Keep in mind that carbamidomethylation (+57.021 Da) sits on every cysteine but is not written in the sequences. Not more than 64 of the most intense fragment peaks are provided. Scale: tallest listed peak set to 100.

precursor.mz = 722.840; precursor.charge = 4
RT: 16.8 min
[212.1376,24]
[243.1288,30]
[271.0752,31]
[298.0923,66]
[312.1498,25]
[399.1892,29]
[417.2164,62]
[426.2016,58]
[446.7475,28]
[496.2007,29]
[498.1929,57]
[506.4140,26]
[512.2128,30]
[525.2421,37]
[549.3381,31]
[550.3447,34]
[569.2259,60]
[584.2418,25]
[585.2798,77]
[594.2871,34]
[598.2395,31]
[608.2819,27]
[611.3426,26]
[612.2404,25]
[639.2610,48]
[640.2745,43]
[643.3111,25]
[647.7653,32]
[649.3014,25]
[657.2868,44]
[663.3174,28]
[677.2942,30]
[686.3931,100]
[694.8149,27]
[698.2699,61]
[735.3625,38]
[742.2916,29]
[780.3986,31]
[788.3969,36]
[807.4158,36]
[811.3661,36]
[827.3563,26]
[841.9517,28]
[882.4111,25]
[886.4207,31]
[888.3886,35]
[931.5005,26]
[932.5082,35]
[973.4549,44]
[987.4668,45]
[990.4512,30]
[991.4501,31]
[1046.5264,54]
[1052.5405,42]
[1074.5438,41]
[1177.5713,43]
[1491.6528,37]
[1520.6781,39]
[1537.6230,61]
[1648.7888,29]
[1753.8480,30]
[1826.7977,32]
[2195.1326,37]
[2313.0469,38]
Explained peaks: [(686.3931, "y6"), (298.0923, "b2"), (1046.5264, "y10"), (973.4549, "b17-H3PO4 2+"), (2195.1326, "y20"), (788.3969, "y15 2+"), (932.5082, "y9 13C"), (550.3447, "y5 13C"), (647.7653, "b10-H2O 2+"), (549.3381, "y5"), (931.5005, "y9")]
First choice: CHS[+79.9663]LDESKKFLSSLEDSSAHAAFLK with an M+1 precursor [0.50]; or CHSLDES[+79.9663]KKFLSSLEDSSAHAAFLK with an M+1 precursor [0.30]

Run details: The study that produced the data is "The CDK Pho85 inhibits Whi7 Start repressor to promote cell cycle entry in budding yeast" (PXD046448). The sample originates from Saccharomyces cerevisiae. Experimental condition: genotype: wild type; method: TiO2 phospho enrichment, timsTOF Flex ddaPASEF. Digestion protease: trypsin.